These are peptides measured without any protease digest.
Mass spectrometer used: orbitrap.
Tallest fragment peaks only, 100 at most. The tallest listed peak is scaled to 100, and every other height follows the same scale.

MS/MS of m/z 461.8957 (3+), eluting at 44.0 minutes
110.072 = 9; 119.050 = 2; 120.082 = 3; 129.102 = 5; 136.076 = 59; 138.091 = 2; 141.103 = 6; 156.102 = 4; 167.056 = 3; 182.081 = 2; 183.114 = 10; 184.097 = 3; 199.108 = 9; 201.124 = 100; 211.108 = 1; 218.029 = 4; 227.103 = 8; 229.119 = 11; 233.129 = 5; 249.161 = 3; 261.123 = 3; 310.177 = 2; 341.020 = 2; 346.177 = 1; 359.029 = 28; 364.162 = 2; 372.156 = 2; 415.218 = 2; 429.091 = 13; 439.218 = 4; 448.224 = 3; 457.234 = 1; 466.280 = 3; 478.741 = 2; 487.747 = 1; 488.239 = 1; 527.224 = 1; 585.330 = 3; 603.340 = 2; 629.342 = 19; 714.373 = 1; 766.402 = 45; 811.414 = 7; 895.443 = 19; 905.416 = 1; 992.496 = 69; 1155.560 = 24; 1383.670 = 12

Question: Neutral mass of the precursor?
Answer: Mass (neutral) 1382.665 Da, computed as (m/z − 1.00728) × 3.

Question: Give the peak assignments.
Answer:
- 182.081: y(1)+ +Y
- 310.177: y(2)+ +K
- 466.280: y(3)+ +R
- 629.342: y(4)+ +Y
- 766.402: y(5)+ +H
- 895.443: y(6)+ +E
- 448.224: y(6)++
- 992.496: y(7)+ +P
- 1155.560: y(8)+ +Y
- 229.119: b(2)+ +DL
- 439.218: y(6)-H2O++
- 487.747: y(7)-H2O++
- 488.239: y(7)-NH3++
- 211.108: b(2)-H2O+
- 201.124: a(2)+
- 1383.670: parent+
- 199.108: internal-PE-CO
- 227.103: internal-PE
- 233.129: internal-YP-CO
- 261.123: internal-YP
- 364.162: internal-PEH
- 457.234: internal-HYR
- 527.224: internal-YPEH
- 585.330: internal-HYRK
- 110.072: immonium H
- 136.076: immonium Y

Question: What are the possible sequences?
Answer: DLYPEHYRKY
Probability correct: 99%

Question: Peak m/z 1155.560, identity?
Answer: The signal at m/z 1155.560 corresponds to y(8)+, namely the last 8 residues (YPEHYRKY), charge 1+.

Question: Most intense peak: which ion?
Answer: m/z 201.124 = a(2)+; the first 2 residues (DL), charge 1+, minus CO.

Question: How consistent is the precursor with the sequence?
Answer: Compared with the calculated m/z (461.8946), the error amounts to +2.4 ppm.

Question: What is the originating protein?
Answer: DNA (cytosine-5)-methyltransferase 1 (DNMT1, P26358), residues 967 to 976.